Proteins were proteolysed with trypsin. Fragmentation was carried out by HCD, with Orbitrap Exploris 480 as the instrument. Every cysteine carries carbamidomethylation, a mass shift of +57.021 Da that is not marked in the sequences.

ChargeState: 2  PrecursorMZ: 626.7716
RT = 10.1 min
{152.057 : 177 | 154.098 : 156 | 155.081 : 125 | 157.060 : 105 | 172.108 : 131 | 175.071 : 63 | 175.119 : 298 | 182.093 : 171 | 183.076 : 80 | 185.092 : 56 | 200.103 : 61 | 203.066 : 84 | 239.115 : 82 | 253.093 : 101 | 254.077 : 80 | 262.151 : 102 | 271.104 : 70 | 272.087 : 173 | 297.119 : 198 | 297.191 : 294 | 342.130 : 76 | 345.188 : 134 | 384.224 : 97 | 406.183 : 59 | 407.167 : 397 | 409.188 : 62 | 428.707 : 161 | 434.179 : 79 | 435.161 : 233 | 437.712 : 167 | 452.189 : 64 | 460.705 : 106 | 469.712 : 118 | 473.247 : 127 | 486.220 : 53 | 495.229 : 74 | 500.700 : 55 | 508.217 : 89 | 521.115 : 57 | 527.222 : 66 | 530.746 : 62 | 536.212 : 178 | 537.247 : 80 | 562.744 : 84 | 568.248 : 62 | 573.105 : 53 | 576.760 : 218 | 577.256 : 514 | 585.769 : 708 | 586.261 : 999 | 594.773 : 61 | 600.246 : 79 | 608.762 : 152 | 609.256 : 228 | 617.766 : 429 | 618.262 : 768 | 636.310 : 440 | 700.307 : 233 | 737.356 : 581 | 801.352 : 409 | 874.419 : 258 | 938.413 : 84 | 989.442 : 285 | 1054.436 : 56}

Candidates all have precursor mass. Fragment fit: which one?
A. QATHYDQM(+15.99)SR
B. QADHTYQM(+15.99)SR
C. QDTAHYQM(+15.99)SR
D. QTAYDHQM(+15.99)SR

Pick B, QADHTYQM(+15.99)SR.

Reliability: 99%
Fragment assignments:
- 175.119: y1
- 262.151: y2
- 409.188: y3
- 537.247: y4
- 700.307: y5
- 801.352: y6
- 938.413: y7
- 469.712: y7++
- 527.222: y8++
- 562.744: y9++
- 200.103: b2
- 452.189: b4
- 345.188: y3-CH4SO
- 473.247: y4-CH4SO
- 636.310: y5-CH4SO
- 737.356: y6-CH4SO
- 874.419: y7-CH4SO
- 437.712: y7-CH4SO++
- 460.705: y7-H2O++
- 989.442: y8-CH4SO
- 495.229: y8-CH4SO++
- 530.746: y9-CH4SO++
- 182.093: b2-H2O
- 183.076: b2-NH3
- 297.119: b3-H2O
- 434.179: b4-H2O
- 435.161: b4-NH3
- 536.212: b5-NH3
- 172.108: a2
- 594.773: precursor-CH4SO++
- 617.766: precursor-H2O++
- 618.262: precursor-NH3++